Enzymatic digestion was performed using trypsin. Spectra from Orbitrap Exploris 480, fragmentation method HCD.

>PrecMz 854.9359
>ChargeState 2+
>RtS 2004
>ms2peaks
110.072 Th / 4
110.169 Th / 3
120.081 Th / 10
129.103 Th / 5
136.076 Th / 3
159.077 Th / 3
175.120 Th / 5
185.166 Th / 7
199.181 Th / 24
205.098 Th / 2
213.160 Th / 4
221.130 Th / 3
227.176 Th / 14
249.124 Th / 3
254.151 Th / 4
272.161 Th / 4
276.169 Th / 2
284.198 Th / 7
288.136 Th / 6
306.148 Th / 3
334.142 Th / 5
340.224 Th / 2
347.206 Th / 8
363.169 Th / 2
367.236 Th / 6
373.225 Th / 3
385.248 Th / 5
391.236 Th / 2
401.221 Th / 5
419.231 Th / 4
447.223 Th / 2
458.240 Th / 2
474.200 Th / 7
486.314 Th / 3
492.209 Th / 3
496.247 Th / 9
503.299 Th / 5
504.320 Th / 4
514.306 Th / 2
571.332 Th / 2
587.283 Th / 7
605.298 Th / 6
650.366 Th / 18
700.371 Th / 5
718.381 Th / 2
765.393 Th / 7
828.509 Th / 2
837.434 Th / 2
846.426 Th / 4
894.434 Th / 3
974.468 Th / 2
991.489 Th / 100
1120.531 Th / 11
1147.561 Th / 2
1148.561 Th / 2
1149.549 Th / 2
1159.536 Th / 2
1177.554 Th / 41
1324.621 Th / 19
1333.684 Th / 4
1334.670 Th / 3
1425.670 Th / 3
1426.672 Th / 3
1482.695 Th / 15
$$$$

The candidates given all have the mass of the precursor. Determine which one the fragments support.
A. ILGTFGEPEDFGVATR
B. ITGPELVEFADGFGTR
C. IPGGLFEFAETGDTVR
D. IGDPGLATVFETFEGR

It is A, ILGTFGEPEDFGVATR.

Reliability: 0.99
Fragment annotation: 120.081 [imm. F] | 159.077 [GT internal] | 175.120 [y1] | 199.181 [a2] | 205.098 [FG internal] | 221.130 [TF-CO internal] | 227.176 [b2] | 249.124 [TF internal] | 254.151 [LGT-H2O internal] | 272.161 [LGT internal] | 276.169 [y2] | 284.198 [b3] | 288.136 [GTF-H2O internal] | 306.148 [GTF internal] | 334.142 [FGE internal] | 347.206 [y3] | 363.169 [GTFG internal] | 367.236 [b4-H2O] | 385.248 [b4] | 419.231 [LGTF internal] | 496.247 [y9^2+] | 503.299 [y5] | 514.306 [b5-H2O] | 571.332 [b6-H2O] | 650.366 [y6] | 700.371 [b7-H2O] | 718.381 [b7] | 765.393 [y7] | 846.426 [precursor-NH3^2+] | 894.434 [y8] | 974.468 [y9-NH3] | 991.489 [y9] | 1120.531 [y10] | 1159.536 [y11-H2O] | 1177.554 [y11] | 1324.621 [y12] | 1425.670 [y13] | 1426.672 [y13 13C] | 1482.695 [y14]